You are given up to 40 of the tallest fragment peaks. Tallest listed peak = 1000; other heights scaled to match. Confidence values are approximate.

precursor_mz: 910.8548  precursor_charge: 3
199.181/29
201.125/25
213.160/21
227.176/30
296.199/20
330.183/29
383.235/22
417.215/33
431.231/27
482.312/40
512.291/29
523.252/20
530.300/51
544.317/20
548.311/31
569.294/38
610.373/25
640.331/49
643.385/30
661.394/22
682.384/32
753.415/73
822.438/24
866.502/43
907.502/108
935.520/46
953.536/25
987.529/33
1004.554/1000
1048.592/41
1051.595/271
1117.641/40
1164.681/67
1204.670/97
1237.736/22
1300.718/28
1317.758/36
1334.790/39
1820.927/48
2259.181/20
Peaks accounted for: y4 at 482.312, y5 +Q at 610.373, y8 +PAE at 907.502, y9 +P at 1004.554, y10 +L at 1117.641, y11 +S at 1204.670, y12 +L at 1317.758, b2 +VT at 201.125, b5 +FSI at 548.311, b6 +L at 661.394, b13 at 1300.718, y9-17 at 987.529, b3-18 at 330.183, b4-18 at 417.215, b5-18 at 530.300, b6-18 at 643.385, internal-IL-28 at 199.181, internal-IL at 227.176, internal-PPAEQ at 523.252, internal-PTALGE at 569.294
Possible identities: {"VTFSILPTALGEALLSLPPAEQPPLR": "good"}
Formula: C127H208N30O36 | Calculated monoisotopic mass: 2729.5368 Da | Intensity explained: 65% | From protein: Linear gramicidin synthase subunit B (lgrB1, A0ABY3YSQ8) | Species: Streptomyces rimosus | Neutral mass: 2729.543 Da | Order not fixed by the main ion series: V1-T2, F3-I5, P7-A13, P19-E21, P23-R26

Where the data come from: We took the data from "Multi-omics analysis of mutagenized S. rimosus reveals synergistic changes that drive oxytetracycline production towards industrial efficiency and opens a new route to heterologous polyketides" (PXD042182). Derived from Streptomyces rimosus subsp. rimosus. Experimental condition: material: cells. Enzymatic digestion was performed using trypsin. MS used: Q Exactive HF. The peak lists were processed by MaxQuant, which moves fragments of known charge to their 1+ m/z.